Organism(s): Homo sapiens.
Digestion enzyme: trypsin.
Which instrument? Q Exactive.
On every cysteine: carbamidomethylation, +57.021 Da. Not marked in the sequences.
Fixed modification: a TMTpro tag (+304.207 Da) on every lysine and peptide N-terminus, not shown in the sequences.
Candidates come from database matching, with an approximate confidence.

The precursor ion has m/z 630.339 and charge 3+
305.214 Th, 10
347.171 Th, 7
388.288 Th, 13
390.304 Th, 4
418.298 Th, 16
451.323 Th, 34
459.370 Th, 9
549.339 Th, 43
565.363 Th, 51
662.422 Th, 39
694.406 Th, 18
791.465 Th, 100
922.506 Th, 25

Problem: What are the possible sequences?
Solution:
  LMIEMDGTENK: 0.99

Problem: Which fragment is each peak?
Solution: 451.32 -> y_1 | 565.36 -> y_2 | 694.41 -> y_3 | 418.30 -> b_1 | 549.34 -> b_2 | 662.42 -> b_3 | 791.47 -> b_4 | 922.51 -> b_5 | 390.30 -> a_1 | 305.21 -> cleaved tag

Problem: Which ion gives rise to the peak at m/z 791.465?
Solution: Identity of m/z 791.465: b_4 - the first 4 residues (LMIE), charge 1+.

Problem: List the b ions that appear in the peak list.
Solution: b1, b2, b3, b4 and b5.

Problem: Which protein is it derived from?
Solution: Alpha-enolase (ENO1, P06733), residues 93 to 103.